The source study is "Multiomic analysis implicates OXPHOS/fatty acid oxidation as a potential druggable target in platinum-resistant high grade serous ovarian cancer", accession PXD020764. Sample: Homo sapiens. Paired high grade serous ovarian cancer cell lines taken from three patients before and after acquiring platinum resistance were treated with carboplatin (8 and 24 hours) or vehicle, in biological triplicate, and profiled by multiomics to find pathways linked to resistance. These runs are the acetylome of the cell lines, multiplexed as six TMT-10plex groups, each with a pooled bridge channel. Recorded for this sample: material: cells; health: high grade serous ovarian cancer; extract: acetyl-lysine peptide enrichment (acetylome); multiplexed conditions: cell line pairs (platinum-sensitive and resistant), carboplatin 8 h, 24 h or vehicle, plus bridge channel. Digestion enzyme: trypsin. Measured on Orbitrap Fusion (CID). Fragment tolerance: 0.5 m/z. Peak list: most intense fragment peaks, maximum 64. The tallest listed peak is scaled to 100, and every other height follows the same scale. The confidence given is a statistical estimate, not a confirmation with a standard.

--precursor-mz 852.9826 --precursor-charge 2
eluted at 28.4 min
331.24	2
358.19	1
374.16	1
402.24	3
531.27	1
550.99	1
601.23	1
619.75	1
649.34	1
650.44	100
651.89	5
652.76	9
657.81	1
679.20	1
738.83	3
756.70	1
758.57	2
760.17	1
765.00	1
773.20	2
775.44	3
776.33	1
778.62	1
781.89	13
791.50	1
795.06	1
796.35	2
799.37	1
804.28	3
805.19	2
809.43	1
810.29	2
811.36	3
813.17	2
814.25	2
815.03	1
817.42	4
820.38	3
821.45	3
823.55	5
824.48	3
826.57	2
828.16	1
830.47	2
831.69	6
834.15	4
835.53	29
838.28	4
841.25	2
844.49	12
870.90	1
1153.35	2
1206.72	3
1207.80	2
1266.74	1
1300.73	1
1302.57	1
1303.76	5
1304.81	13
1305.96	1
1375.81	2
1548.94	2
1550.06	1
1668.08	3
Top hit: [+229.1629]-TAPPGSAVGK[+42.0106]QPAPR
Conf.: 0.90
Molecular formula: C72[13C]4H126N21[15N]O22
Monoisotopic mass: 1703.9522 Da
Bonds covered: 4 of 14
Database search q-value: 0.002
Protein's organism: Homo sapiens
Stretches of unproven order: P4-A7, V8-R15
Peak labels: 1206.72 -> y12 | 1303.76 -> y13 | 652.76 -> y13++ | 331.24 -> b1 | 402.24 -> b2 | 811.36 -> b7 | 1207.80 -> y12 M+1